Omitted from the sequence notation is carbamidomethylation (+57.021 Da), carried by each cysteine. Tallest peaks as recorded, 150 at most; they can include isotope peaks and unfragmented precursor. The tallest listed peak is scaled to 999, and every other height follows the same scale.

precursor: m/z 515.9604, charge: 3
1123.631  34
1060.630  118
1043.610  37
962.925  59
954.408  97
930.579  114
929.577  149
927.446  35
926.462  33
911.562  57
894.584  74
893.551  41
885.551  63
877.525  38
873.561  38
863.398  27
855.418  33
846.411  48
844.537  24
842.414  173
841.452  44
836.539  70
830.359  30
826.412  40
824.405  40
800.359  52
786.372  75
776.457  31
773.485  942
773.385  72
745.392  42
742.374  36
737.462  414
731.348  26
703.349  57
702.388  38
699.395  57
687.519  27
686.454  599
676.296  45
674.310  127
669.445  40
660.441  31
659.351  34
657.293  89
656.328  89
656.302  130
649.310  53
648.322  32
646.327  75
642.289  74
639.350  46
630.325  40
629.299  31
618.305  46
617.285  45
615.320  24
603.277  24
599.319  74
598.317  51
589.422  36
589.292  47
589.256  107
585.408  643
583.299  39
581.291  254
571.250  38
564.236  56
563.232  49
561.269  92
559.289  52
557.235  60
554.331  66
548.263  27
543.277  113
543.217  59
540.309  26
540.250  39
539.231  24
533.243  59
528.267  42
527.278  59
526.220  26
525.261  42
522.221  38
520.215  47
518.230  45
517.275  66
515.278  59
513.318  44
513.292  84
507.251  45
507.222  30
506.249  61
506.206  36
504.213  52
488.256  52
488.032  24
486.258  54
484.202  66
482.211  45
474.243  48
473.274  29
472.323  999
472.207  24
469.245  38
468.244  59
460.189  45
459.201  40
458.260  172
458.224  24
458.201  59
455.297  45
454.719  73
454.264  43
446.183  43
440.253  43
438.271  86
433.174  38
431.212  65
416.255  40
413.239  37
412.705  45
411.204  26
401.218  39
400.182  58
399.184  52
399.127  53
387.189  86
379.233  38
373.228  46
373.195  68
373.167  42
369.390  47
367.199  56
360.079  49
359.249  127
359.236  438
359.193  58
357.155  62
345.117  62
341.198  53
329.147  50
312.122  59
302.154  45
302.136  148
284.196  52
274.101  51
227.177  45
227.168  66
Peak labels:
y3	359.24
y4	472.32
y5	585.41
y6	686.45
y7	773.49
y9	929.58
y10	1060.63
b4	387.19
b5	486.26
b6	617.29
b7	674.31
b8	773.39
y4-NH3	455.30
y9-H2O	911.56
y10-NH3	1043.61
b5-H2O	468.24
b7-H2O	656.30
b9-H2O	842.41
a4	359.19
a5	458.26
a7	646.33
a8	745.39
int(LI)	227.18
int(ASD)	274.10
int(SDV)	302.14
int(SDVM)	433.17
b5-H2O isotope	469.25
y9 isotope	930.58
ID: LASDVMGVSTLIIAR
Probability correct: 0.99
PTMs: none
Molecular formula: C67H120N18O21S
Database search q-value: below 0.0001
From protein: Isocitrate lyase (Fjoh_1739, A5FJ46)
Order not shown by the fragments: L1-D4, I13-R15

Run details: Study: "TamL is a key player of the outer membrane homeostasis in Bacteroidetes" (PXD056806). This one is from Flavobacterium johnsoniae. Proteolytic enzyme: trypsin. Data acquired on timsTOF Pro.